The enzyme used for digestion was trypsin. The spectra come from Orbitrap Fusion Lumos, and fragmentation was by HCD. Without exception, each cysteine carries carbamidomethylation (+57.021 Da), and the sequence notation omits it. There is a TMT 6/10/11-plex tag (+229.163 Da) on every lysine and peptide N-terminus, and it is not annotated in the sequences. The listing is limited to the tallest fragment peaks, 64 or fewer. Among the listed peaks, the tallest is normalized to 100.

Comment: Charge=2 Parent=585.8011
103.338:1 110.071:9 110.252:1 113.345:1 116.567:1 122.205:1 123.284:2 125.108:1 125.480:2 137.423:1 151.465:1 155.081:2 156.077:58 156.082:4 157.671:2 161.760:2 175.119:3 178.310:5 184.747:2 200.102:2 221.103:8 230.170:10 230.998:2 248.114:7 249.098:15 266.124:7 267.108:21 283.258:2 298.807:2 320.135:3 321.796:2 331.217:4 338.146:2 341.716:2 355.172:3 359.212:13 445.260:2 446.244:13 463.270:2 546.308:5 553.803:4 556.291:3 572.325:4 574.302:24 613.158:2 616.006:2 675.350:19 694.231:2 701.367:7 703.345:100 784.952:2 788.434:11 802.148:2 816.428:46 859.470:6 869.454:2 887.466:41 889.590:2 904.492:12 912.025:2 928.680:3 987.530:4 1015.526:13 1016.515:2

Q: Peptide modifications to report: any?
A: No.

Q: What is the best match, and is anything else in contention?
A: ESQELAQH, 0.99

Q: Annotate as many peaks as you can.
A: 110.071 -> imm H, 156.077 -> y_1, 200.102 -> int AQ, 230.170 -> tag ion, 266.124 -> y_2-H2O, 267.108 -> y_2-NH3, 331.217 -> a_1, 338.146 -> y_3-NH3, 355.172 -> y_3, 359.212 -> b_1, 446.244 -> b_2, 546.308 -> a_3, 556.291 -> b_3-H2O, 574.302 -> b_3, 675.350 -> a_4, 703.345 -> b_4, 788.434 -> a_5, 816.428 -> b_5, 859.470 -> a_6, 869.454 -> b_6-H2O, 887.466 -> b_6, 987.530 -> a_7, 1015.526 -> b_7

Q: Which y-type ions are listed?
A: y1 and y3.